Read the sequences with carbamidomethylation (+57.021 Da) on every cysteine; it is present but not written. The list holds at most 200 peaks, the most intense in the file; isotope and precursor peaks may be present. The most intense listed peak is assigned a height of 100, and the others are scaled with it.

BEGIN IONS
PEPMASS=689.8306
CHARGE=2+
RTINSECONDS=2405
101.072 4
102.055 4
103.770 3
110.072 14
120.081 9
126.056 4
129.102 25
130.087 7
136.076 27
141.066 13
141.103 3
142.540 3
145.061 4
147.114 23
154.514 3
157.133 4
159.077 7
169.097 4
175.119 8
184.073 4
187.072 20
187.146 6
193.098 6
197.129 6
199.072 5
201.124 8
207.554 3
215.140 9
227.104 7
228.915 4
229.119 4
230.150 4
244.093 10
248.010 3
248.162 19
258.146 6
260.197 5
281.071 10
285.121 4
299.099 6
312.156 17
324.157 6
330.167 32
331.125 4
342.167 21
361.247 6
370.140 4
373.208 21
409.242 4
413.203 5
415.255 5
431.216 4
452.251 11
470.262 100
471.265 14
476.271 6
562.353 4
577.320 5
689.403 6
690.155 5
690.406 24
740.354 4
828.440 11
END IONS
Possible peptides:
1. ADGSGYGSTLPPEK - almost certain
Chemical formula: C59H91N15O23
Precursor error: +3.9 ppm
Protein's organism: Homo sapiens
Observed mass: 1377.647 Da
Explained peaks: 147.114 = y1 | 373.208 = y3 | 470.262 = y4 | 828.440 = y8 | 187.072 = b2 | 244.093 = b3 | 331.125 = b4 | 129.102 = y1-H2O | 130.087 = y1-NH3 | 258.146 = y2-H2O | 452.251 = y4-H2O | 370.140 = b5-H2O | 159.077 = a2 | 145.061 = GS internal | 187.146 = TL-CO internal | 197.129 = TL-H2O internal | 215.140 = TL internal | 227.104 = PE internal | 324.157 = PPE internal | 409.242 = TLPP internal | 102.055 = imm E | 136.076 = imm Y | 471.265 = y4+i

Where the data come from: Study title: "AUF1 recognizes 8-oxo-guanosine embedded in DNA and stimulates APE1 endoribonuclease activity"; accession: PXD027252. Organism of origin: Homo sapiens. enzyme=trypsin. Measured on Q Exactive (HCD).